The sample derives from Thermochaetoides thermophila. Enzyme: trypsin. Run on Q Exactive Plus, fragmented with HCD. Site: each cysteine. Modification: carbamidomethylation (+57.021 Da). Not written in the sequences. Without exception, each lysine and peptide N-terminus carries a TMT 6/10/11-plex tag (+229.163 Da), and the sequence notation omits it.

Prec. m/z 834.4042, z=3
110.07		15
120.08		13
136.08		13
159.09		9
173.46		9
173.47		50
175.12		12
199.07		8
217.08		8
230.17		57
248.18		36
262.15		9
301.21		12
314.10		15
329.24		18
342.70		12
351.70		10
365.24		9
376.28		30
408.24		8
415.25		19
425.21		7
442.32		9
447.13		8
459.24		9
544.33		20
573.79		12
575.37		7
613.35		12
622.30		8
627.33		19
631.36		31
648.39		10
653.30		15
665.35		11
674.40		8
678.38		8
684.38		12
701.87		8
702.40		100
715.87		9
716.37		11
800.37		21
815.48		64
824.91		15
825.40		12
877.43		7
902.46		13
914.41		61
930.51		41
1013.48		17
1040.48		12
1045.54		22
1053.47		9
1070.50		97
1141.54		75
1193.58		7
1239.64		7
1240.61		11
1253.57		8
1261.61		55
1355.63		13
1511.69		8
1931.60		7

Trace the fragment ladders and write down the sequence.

The precursor's neutral mass is 2500.191 Da, given m/z 834.4042 and charge 3+.

y ions, from the C-terminus, starting at water plus a proton (19.018):
y1 175.12: +156.10 = R
y2 262.15: +87.03 = S
y3 425.21: +163.06 = Y
y5 653.30: +228.09 = possibly M + P, or N + N (order not shown)
y6 800.37: +147.07 = F
y7 914.41: +114.04 = N
y8 1013.48: +99.07 = V
y9 1070.50: +57.02 = G
y10 1141.54: +71.04 = A
y11 1240.61: +99.07 = V
y12 1355.63: +115.02 = D
Step from the last y ion to MH+: 1145.57 = a gap, left open

Reading the b ions from the N-terminus, with a proton (1.007) as the start:
b1 329.24: +328.23 = V with the terminal +229.16
b? 544.33: +215.09 = possibly N + T, or Q + S (order not shown)
b? 631.36: +87.03 = S
b? 702.40: +71.04 = A
b? 815.48: +113.08 = L/I
b? 930.51: +115.03 = D
b? 1045.54: +115.03 = D
b? 1261.61: +216.07 = possibly D + T, or E + S (order not shown)

Given the precursor mass, the b ion at 1045.54 and the y ion at 1355.63 break bonds that are 101.04 apart: T

That gives V{215.09}SALDDTDVAGVNF{228.09}YSR; these steps do not settle the rest. Mass does not tell L from I, so L stands for either.

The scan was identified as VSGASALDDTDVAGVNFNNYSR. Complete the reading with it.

- SGA: calculated 215.091, observed 215.09
- NN: calculated 228.086, observed 228.09
Whole peptide: calculated 2500.203 Da, measured 2500.191.

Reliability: 99%
Peak assignments: {"immonium F": 120.08, "immonium Y": 136.08, "y1": 175.12, "internal DT-H2O": 199.07, "internal DT": 217.08, "intact tag": 230.17, "y2": 262.15, "b1": 329.24, "y3": 425.21, "internal DDTD": 447.13, "b4": 544.33, "b5-H2O": 613.35, "b5": 631.36, "y5": 653.30, "a6": 674.40, "b6-H2O": 684.38, "b6": 702.40, "y6": 800.37, "b7": 815.48, "y7": 914.41, "b8": 930.51, "y8": 1013.48, "b9": 1045.54, "y9-NH3": 1053.47, "y9": 1070.50, "y10": 1141.54, "y11": 1240.61, "b11": 1261.61, "y12": 1355.63}